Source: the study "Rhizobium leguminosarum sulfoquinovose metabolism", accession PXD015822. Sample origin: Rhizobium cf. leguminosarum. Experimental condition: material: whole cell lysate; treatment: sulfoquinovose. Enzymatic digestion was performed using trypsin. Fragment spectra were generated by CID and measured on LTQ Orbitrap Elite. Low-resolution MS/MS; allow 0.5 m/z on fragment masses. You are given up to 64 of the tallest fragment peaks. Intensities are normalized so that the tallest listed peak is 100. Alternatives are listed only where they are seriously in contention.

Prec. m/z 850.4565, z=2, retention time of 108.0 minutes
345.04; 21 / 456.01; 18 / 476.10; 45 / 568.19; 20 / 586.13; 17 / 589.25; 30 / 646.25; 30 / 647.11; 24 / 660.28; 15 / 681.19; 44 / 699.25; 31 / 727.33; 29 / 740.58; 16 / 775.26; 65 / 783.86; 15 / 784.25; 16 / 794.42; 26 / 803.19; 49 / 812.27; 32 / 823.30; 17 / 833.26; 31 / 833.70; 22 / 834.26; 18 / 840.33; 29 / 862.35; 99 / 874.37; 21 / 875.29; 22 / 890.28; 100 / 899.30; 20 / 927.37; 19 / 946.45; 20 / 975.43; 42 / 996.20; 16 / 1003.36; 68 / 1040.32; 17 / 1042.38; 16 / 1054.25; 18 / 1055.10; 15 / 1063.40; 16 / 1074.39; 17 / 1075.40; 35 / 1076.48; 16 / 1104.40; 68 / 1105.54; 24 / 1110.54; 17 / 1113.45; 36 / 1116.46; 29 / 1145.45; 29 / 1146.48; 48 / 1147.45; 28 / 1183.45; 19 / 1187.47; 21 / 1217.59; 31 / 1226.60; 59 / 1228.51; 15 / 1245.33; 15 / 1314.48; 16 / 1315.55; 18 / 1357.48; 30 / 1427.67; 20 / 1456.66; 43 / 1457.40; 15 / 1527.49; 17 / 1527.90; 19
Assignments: b5 = 456.01; y5 = 589.25; y6 = 646.25; a8 = 727.33; y8 = 874.37; y9-H2O = 927.37; b11 = 1054.25; b11 isotope = 1055.10; y10 = 1074.39; y11 = 1145.45; y13 = 1357.48
Best match: VDGALVAEADIGAMIVR
Confidence: 90%
PTMs: none
Molecular formula: C73H126N20O24S
Precursor error: +0.6 ppm
Intensity explained: 14%
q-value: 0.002
Precursor neutral mass: 1698.898 Da
Order not fixed by the main ion series: V1-A4, E8-A9, D10-I11, A13-R17